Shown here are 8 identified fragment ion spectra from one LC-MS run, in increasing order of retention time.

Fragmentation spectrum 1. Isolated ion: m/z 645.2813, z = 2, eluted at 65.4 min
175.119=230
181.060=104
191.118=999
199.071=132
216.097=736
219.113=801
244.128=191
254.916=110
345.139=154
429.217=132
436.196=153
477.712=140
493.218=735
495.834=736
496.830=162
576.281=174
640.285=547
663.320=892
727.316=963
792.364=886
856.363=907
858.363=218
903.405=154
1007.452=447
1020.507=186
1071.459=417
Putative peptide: FASQESFGM(ox)NR
Probability correct: 99%
Lower-ranked matches: none found
Molecular formula: C54H80N16O19S
What each peak is:
ion	m/z
a2	191.118
y6	727.316
y7	856.363
y6-CH4SO	663.320
y7-CH4SO	792.364
b2	219.113
internal-SQ	216.097
y4	493.218
y5	640.285
y9-CH4SO	1007.452
y9	1071.459
y1	175.119
internal-SQE	345.139
y3	436.196
y4-CH4SO	429.217

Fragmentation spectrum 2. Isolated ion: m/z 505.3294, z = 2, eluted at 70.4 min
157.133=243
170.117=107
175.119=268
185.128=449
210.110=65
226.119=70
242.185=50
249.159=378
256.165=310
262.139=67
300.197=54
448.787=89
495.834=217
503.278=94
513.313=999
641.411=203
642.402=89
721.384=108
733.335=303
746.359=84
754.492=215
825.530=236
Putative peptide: LAALKPIQR
Probability correct: 99%
Lower-ranked matches: none found
Molecular formula: C46H84N14O11
What each peak is:
ion	m/z
y4	513.313
b2	185.128
b3	256.165
y1	175.119
a2	157.133
y7	825.530
y6	754.492
y5	641.411
y8^2	448.787
internal-LK	242.185

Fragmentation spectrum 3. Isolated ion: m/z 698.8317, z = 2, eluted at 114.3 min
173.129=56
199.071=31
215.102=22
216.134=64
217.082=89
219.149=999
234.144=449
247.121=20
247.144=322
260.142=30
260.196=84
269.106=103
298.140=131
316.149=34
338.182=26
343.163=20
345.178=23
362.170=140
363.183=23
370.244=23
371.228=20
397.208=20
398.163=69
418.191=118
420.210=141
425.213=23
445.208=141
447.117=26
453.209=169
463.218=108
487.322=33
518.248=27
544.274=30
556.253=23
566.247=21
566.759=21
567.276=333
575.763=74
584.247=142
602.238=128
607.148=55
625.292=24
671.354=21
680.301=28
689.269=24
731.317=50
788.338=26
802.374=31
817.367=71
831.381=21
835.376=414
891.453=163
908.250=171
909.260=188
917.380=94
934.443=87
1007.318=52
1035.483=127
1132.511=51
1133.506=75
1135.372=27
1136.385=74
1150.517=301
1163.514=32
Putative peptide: FVDTVHMFGESK
Probability correct: 99%
Lower-ranked matches: none found
Molecular formula: C63H93N15O19S
What each peak is:
ion	m/z
a2	219.149
y2	234.144
y7	835.376
y5	567.276
b2	247.144
y10	1150.517
internal-DTVH	453.209
y4	420.210
b4-H2O	445.208
b3	362.170
internal-VDT-H2O	298.140
y9	1035.483
y7^2	418.191
b4	463.218
internal-HM	269.106
internal-DT	217.082
y8	934.443
y10^2	575.763
y7-H2O	817.367
y2-H2O	216.134
y10-H2O	1132.511
internal-VDT	316.149
b10	1163.514
internal-DT-H2O	199.071
b5-H2O	544.274
y6-H2O	680.301
y9^2	518.248
internal-TVH	338.182
y11^2	625.292
y3-H2O	345.178
y3	363.183
internal-VD	215.102
y10-H2O^2	566.759

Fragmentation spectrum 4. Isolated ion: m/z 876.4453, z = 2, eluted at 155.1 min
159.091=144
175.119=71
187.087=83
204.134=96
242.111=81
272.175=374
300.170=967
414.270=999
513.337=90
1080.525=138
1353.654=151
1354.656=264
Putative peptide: LWVSSVDYSSDVPLGK
Probability correct: 90%
Lower-ranked matches: none found
Molecular formula: C80H122N18O26
What each peak is:
ion	m/z
y4	414.270
b2	300.170
a2	272.175
y13	1353.654
W immonium	159.091
y10	1080.525
y2	204.134
y5	513.337

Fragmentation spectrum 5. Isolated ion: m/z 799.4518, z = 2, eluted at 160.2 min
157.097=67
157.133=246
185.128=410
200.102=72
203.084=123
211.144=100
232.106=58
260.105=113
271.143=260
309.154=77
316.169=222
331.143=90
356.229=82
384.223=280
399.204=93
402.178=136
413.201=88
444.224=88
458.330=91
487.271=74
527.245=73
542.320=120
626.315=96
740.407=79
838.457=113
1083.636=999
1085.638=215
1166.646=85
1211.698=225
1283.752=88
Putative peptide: ALMAGAPSVENVLVVK
Probability correct: 90%
Lower-ranked matches: none found
Molecular formula: C71H124N18O21S
What each peak is:
ion	m/z
y10	1083.636
b2	185.128
a2	157.133
y12	1211.698
b3	316.169
internal-MA	203.084
y10^2	542.320
internal-MAG	260.105
internal-PSVENV	626.315
y4	458.330
internal-MAGA	331.143
b5	444.224
internal-PSVE	413.201
internal-PSVEN	527.245
internal-AGA	200.102

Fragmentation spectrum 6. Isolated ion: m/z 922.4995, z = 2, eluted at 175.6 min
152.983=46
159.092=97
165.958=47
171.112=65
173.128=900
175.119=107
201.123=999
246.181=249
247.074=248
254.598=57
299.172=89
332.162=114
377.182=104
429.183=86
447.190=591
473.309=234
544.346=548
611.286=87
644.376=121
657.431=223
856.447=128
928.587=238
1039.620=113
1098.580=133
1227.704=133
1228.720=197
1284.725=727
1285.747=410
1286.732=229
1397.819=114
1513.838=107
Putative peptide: TVMDIGGNQGTLIANIVK
Probability correct: 99%
Lower-ranked matches: none found
Molecular formula: C79H138N22O26S
What each peak is:
ion	m/z
b2	201.123
a2	173.128
y13	1284.725
b4	447.190
y5	544.346
y2	246.181
internal-MD	247.074
y9	928.587
y4	473.309
y6	657.431
y12	1227.704
b3	332.162
y14	1397.819
y10-NH3	1039.620
internal-IAN	299.172
b4-H2O	429.183
internal-IG	171.112

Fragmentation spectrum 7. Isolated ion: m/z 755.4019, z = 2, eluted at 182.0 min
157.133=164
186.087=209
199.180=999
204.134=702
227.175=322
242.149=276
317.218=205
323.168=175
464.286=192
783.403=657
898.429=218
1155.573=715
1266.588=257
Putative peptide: LLQGSLDGFDFIGK
Probability correct: 99%
Lower-ranked matches: none found
Molecular formula: C70H108N16O21
What each peak is:
ion	m/z
a2	199.180
y11	1155.573
y2	204.134
y7	783.403
b2	227.175
internal-LQ	242.149
y12-NH3	1266.588
y8	898.429
internal-QG	186.087
y3	317.218
y4	464.286

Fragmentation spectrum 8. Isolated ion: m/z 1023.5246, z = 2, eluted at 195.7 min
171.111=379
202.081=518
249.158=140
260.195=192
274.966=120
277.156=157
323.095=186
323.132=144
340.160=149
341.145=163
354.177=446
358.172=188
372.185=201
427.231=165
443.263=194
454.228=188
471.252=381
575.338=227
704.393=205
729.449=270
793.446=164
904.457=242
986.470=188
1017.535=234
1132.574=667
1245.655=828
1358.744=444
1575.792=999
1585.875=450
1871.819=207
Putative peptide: GISNVGC(cam)IIDLAEETDVIK
Probability correct: 99%
Lower-ranked matches: none found
Molecular formula: C87H148N22O32S
What each peak is:
ion	m/z
y14	1575.792
y11	1245.655
y10	1132.574
internal-SN	202.081
b4-H2O	354.177
y12	1358.744
b5	471.252
b2	171.111
y8	904.457
y9	1017.535
y5	575.338
y6	704.393
b4	372.185
a5	443.263
y2	260.195
internal-SNVG	358.172
b5-NH3	454.228

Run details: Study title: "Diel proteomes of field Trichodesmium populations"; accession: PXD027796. The sample: organism: Trichodesmium; material: colonies of mixed morphology; setting: open ocean surface, subtropical Atlantic; extract: SDS protein extract, tryptic digest. The proteins were cleaved with trypsin. Instrument for these spectra: Q Exactive HF.